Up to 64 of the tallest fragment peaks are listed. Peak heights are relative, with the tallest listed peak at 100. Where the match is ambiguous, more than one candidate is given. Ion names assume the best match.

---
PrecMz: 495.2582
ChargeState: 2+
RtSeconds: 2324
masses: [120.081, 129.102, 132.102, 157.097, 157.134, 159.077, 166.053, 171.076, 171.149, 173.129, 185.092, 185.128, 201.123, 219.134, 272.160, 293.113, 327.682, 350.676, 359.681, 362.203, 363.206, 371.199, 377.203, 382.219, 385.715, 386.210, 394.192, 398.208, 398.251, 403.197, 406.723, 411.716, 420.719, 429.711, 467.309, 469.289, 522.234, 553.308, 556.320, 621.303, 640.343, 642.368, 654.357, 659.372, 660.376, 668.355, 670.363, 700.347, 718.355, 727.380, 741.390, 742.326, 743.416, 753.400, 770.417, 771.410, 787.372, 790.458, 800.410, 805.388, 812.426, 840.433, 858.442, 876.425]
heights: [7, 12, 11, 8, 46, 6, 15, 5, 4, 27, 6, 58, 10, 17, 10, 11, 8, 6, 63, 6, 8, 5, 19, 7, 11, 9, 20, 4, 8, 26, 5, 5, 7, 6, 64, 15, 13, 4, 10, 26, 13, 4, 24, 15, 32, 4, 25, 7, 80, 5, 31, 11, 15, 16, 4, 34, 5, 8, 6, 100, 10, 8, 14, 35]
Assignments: 157.097 internal SP-28; 157.134 a2; 159.077 internal AS; 166.053 y1; 185.092 internal SP; 185.128 b2; 272.160 b3; 327.682 y6-64^2+; 350.676 y6-18^2+; 359.681 y6^2+; 371.199 y7-64^2+; 394.192 y7-18^2+; 403.197 y7^2+; 429.711 y8-18^2+; 522.234 y4; 553.308 internal PVRAE; 621.303 y5; 654.357 y6-64; 700.347 y6-18; 718.355 y6; 741.390 y7-64; 787.372 y7-18; 805.388 y7; 812.426 y8-64; 876.425 y8
Peptide: LASPVRAEM[Oxidation] - 99%
Modified residues: oxidation on M9; Mass error: +0.7 ppm; From protein: Alpha-2-macroglobulin (A2M, Q7SIH1); Residues: 705-713; Taxon: Bos taurus; Measured neutral mass: 988.502 Da; Order not shown by the fragments: R6-E8

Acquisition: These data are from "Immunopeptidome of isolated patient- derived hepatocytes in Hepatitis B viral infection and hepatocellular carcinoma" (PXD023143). The biological material was derived from Homo sapiens. The sample: extract: HLA-I bound peptides (immunoprecipitation). Protease digestion: not performed. Instrument and fragmentation method: Orbitrap Fusion Lumos, HCD.